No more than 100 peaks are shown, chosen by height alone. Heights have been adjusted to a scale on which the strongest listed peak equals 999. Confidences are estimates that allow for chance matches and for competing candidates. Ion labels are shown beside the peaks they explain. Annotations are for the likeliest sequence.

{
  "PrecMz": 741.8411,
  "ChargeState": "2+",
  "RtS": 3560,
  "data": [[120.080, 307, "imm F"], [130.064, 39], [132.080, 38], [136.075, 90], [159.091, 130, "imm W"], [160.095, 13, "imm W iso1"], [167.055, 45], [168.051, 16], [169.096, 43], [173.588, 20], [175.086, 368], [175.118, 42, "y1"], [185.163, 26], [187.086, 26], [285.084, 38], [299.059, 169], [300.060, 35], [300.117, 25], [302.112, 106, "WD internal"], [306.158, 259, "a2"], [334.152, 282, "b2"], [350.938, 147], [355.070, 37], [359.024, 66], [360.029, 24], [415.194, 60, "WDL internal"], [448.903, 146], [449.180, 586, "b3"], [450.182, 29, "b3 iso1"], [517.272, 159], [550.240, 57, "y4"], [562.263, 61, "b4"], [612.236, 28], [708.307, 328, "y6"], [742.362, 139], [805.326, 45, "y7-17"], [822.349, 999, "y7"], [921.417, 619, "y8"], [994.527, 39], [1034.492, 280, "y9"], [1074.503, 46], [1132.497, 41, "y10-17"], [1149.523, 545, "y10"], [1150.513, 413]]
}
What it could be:
* FWDLVNGTC[+57.0215]TNR, 99%
Modifications: carbamidomethylation on C9; Molecular formula: C64H95N19O20S; Error: -3.0 ppm; Explained intensity: 68%; Stretches of unproven order: F1-W2, G7-T8, C9-N11

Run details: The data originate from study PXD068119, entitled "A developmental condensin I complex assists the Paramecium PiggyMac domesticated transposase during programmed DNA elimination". The sample is from Paramecium tetraurelia. Digestion enzyme: trypsin. The mass spectrometer was timsTOF Pro 2.